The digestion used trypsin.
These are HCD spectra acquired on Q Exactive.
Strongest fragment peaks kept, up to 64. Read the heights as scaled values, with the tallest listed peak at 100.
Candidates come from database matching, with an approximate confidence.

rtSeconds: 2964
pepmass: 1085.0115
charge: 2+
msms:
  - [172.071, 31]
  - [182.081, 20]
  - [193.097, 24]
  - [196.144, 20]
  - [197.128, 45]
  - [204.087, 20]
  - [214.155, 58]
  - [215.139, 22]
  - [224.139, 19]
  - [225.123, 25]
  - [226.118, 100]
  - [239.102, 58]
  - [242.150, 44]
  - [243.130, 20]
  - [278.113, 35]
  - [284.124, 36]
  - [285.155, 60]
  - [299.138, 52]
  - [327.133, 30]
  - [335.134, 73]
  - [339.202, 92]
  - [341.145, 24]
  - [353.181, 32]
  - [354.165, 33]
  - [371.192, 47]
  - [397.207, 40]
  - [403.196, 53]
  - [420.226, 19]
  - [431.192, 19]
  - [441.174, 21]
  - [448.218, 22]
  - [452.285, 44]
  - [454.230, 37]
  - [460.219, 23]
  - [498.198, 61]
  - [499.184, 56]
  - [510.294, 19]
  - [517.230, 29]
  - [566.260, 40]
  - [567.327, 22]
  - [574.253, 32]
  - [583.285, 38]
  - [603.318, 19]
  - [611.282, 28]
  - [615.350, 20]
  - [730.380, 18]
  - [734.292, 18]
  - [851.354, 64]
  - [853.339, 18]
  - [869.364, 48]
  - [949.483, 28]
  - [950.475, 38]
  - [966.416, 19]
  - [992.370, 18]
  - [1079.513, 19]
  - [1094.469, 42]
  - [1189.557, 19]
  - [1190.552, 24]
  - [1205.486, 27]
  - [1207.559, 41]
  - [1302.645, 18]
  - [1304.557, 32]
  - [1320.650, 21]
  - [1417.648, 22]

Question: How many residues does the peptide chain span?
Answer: Length: 18 residues.

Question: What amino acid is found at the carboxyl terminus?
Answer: Tyrosine, written Y.

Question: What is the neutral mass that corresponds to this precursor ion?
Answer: Neutral mass: 2168.008 Da; formula: (m/z − 1.00728) × 2.

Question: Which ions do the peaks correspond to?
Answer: internal PQL at 339.202, internal YNG at 335.134, b7-18 at 851.354, internal YYNG at 498.198, internal NGI at 285.155, a2 at 214.155, y2 at 239.102, internal YGYD at 499.184, b7 at 869.364, b3 at 371.192, b2 at 242.150, internal PQLI at 452.285, b9 at 1094.469, b10 at 1207.559, internal DPQL at 454.230, b3-17 at 354.165, b3-18 at 353.181, b5-17 at 574.253, b4-17 at 517.230, b2-17 at 225.123, internal DPQ at 341.145, b10-18+i at 1190.552, internal YNGI at 448.218, internal YYN at 441.174, b11 at 1320.650, y1 at 182.081, internal PQLIY at 615.350, b10-18 at 1189.557, b2-18 at 224.139, b8 at 966.416, b11-18 at 1302.645

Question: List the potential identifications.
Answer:
  QIEYGYDPQLIYYNGIGY (prob. 99%)

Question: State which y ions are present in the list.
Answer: y1 and y2.